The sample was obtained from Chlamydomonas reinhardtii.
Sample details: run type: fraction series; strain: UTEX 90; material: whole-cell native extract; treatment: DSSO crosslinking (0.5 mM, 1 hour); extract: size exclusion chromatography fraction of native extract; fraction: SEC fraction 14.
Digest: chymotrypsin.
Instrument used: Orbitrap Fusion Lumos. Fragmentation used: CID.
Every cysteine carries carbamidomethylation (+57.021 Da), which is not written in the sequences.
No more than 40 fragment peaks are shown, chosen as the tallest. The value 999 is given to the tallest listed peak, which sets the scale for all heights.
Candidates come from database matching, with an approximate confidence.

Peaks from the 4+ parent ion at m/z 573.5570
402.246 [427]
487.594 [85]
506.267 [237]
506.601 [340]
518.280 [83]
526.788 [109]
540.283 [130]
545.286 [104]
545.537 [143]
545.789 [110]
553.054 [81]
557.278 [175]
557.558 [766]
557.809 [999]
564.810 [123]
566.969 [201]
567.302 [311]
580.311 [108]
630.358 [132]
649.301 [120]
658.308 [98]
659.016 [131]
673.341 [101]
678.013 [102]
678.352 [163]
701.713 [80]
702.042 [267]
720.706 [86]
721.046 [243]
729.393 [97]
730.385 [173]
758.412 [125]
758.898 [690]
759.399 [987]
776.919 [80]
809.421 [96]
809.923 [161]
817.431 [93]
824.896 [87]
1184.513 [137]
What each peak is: 817.431 y_7+; 758.412 y_14++; 659.016 y_18+++; 701.713 y_19+++ +K; 678.013 b_19+++; 720.706 b_20+++ +K; 729.393 b_14-NH3++; 557.558 precursor-CH4SO++++; 557.809 precursor-CH4SO++++ isotope; 678.352 b_19+++ isotope
Candidate: STKGM[Oxidation]RVPGGM[Oxidation]KVIEEAVEKL
Certainty: highly likely
Other possibilities: none found
Modifications: oxidation on M5 and oxidation on M11
Elemental formula: C97H171N27O32S2
Theoretical neutral mass: 2290.2025 Da
Explained intensity: 30%
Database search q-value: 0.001
Stretches of unproven order: S1-T2, G4-V7, P8-I14, E15-E19